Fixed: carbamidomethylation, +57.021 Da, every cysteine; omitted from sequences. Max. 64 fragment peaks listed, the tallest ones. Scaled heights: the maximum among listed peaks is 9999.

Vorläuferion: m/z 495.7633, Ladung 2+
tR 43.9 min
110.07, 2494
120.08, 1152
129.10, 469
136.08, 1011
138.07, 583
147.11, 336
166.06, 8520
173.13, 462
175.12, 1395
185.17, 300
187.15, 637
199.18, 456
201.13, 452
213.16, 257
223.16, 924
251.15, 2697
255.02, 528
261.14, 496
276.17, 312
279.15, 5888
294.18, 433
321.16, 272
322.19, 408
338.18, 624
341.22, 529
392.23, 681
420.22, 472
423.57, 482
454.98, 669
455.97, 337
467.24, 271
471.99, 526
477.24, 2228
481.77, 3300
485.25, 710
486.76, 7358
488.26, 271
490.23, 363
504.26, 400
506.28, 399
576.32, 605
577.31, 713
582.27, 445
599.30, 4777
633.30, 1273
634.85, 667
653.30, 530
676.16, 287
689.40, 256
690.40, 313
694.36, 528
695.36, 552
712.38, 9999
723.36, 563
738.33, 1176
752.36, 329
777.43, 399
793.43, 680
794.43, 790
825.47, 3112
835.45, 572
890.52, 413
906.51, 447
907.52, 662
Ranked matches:
1. [+42.0106]-HVLNFYR, probability 99%
Modifications: acetylation on the N-terminus
Elemental formula: C47H67N13O11
Bond coverage: 5 of 6
Neutral mass: 989.512 Da
Ion assignments:
110.07, 2494 (immonium H)
120.08, 1152 (immonium F)
129.10, 469 (?)
136.08, 1011 (immonium Y)
138.07, 583 (?)
147.11, 336 (?)
166.06, 8520 (?)
173.13, 462 (?)
175.12, 1395 (y1)
185.17, 300 (int(VL-CO))
187.15, 637 (?)
199.18, 456 (?)
201.13, 452 (?)
213.16, 257 (int(VL))
223.16, 924 (?)
251.15, 2697 (a2)
255.02, 528 (?)
261.14, 496 (b2-H2O)
276.17, 312 (?)
279.15, 5888 (b2)
294.18, 433 (?)
321.16, 272 (y2-NH3)
322.19, 408 (?)
338.18, 624 (y2)
341.22, 529 (?)
392.23, 681 (b3)
420.22, 472 (?)
423.57, 482 (?)
454.98, 669 (?)
455.97, 337 (?)
467.24, 271 (y3-H2O)
471.99, 526 (?)
477.24, 2228 (?)
481.77, 3300 (?)
485.25, 710 (y3)
486.76, 7358 (parent-H2O++)
488.26, 271 (?)
490.23, 363 (?)
504.26, 400 (?)
506.28, 399 (b4)
576.32, 605 (?)
577.31, 713 (?)
582.27, 445 (y4-NH3)
599.30, 4777 (y4)
633.30, 1273 (?)
634.85, 667 (?)
653.30, 530 (?)
676.16, 287 (?)
689.40, 256 (?)
690.40, 313 (?)
694.36, 528 (?)
695.36, 552 (y5-NH3)
712.38, 9999 (y5)
723.36, 563 (?)
738.33, 1176 (?)
752.36, 329 (?)
777.43, 399 (?)
793.43, 680 (?)
794.43, 790 (y6-NH3)
825.47, 3112 (?)
835.45, 572 (?)
890.52, 413 (?)
906.51, 447 (?)
907.52, 662 (?)

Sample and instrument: In terms of species, the sample is from Homo sapiens. Cleavage enzyme: trypsin. Spectra were acquired by HCD fragmentation.